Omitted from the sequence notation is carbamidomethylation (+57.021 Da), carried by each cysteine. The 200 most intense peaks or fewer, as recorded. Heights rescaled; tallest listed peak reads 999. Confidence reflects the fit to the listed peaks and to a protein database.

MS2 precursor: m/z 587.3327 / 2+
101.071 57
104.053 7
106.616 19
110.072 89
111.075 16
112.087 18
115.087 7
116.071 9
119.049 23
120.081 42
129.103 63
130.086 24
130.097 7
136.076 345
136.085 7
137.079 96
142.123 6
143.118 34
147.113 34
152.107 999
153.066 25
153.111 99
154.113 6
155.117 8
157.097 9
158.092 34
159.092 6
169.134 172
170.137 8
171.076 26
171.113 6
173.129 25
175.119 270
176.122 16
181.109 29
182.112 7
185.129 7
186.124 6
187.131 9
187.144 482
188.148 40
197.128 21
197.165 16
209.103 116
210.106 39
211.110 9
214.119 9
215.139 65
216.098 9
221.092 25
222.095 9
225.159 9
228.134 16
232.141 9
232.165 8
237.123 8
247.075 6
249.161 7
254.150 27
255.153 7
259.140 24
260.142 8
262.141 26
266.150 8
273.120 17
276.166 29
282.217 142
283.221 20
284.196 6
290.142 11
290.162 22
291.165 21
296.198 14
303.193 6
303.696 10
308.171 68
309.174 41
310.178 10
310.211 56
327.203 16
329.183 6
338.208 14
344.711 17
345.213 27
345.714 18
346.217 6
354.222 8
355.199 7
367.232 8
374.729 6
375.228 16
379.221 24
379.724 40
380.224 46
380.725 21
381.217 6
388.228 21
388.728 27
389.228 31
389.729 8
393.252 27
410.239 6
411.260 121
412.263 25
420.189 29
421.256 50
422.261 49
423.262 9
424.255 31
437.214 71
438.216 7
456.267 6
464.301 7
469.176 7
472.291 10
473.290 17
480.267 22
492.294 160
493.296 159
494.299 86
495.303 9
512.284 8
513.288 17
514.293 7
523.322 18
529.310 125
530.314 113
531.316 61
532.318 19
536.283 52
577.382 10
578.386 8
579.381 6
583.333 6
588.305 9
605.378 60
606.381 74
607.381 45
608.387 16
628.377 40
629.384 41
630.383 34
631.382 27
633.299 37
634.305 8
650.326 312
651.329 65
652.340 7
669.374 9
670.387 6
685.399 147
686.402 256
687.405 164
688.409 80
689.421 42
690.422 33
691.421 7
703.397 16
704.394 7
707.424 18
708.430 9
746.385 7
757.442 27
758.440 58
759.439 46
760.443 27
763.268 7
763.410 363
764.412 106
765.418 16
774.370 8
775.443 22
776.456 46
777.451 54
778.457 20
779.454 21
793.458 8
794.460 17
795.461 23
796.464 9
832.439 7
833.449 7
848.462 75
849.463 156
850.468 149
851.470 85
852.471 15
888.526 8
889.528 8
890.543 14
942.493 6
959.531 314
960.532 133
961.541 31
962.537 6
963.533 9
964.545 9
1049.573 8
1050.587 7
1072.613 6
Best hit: TLK(+68.03)INVFDR [99%]
Precursor mass error: -3.8 ppm
Share of listed intensity explained: 30%
Bonds covered: 7 of 8
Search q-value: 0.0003
Organism: Escherichia coli
Measured neutral mass: 1172.651 Da
Order not shown by the fragments: F7-D8
Ions assigned: 112.087 [immonium R-NH3]; 120.081 [immonium F]; 158.092 [y1-NH3+]; 175.119 [y1+]; 176.122 [y1+ isotope]; 187.144 [a2+]; 188.148 [a2+ isotope]; 197.128 [b2-H2O+]; 215.139 [b2+]; 273.120 [y2-NH3+]; 327.203 [INV internal]; 393.252 [b3-H2O+]; 411.260 [b3+]; 412.263 [b3+ isotope]; 420.189 [y3-NH3+]; 424.255 [K(+68.03)IN internal]; 437.214 [y3+]; 438.216 [y3+ isotope]; 480.267 [y7++]; 523.322 [K(+68.03)INV internal]; 536.283 [y4+]; 633.299 [y5-NH3+]; 634.305 [y5-NH3+ isotope]; 650.326 [y5+]; 651.329 [y5+ isotope]; 746.385 [y6-NH3+]; 763.410 [y6+]; 764.412 [y6+ isotope]; 765.418 [y6+ 2nd isotope]; 959.531 [y7+]; 960.532 [y7+ isotope]; 961.541 [y7+ 2nd isotope]; 962.537 [y7+ 3rd isotope]; 1072.613 [y8+]

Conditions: This one is from Escherichia coli. Sample conditions: material: whole-cell protein; genotype: wild type; extract: crotonyl-lysine peptide enrichment. Cleaved with trypsin. The measurements used Q Exactive as the mass spectrometer and HCD for fragmentation.